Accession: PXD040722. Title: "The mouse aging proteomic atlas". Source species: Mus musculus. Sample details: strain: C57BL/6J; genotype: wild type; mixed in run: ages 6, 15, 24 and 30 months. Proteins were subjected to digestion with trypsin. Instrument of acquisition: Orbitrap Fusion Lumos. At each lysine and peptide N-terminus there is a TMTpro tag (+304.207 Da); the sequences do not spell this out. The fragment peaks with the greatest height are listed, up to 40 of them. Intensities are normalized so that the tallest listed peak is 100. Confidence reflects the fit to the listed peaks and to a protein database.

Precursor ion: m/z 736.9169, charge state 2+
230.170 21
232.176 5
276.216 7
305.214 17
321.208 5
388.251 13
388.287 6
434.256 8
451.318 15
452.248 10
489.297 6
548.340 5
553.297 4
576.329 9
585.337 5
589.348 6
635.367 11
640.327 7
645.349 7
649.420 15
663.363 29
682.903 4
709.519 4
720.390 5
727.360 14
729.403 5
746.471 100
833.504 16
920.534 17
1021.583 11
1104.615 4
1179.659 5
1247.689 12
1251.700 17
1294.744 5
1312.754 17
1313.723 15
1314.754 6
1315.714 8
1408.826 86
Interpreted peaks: 451.318 is y1 | 649.420 is y3 | 746.471 is y4 | 833.504 is y5 | 920.534 is y6 | 1021.583 is y7 | 452.248 is b1 | 553.297 is b2 | 640.327 is b3 | 727.360 is b4 | 489.297 is b2-CH4SO | 576.329 is b3-CH4SO | 663.363 is b4-CH4SO | 305.214 is tag ion
Best match: M[+15.9949]TSSPPTK (high)
Calculated mass: 1471.8202 Da | Precursor mass error: -0.6 ppm | Bonds covered: 6 of 7 | Organism: Mus musculus | Stretches of unproven order: P6-T7